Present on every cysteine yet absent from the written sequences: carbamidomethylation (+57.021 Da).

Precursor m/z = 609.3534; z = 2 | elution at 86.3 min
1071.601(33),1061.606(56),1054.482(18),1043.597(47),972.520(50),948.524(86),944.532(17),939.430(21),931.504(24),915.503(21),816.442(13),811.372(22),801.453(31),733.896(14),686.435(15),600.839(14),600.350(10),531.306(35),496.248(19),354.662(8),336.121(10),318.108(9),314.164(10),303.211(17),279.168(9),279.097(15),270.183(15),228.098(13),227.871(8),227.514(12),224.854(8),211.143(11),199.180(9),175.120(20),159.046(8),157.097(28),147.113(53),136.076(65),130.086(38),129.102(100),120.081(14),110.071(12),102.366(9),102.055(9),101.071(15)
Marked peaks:
147.113 y(1)
686.435 y(6)
948.524 y(8)
1061.606 y(9)
531.306 y(9)(2+)
157.097 b(2)
270.183 b(3)
801.453 b(7)
915.503 b(8)
972.520 b(9)
1071.601 b(10)
130.086 y(1)-NH3
931.504 y(8)-NH3
1043.597 y(9)-H2O
129.102 a(2)
944.532 a(9)
600.350 precursor-H2O(2+)
600.839 precursor-NH3(2+)
120.081 F immonium
Peptide candidates:
1. GVIFDRINGVK, probability 0.99
Chemical formula: C55H92N16O15 | Calculated monoisotopic mass: 1216.6928 Da | Precursor mass error: -0.5 ppm | Bond coverage: 7 of 10 | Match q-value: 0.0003 | Organism: Saccharomyces cerevisiae

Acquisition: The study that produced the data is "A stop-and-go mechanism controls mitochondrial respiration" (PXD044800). Sample source (organism): Saccharomyces cerevisiae. Conditions of this sample: material: mitochondria. Digestion: trypsin. Which instrument? Orbitrap Exploris 480.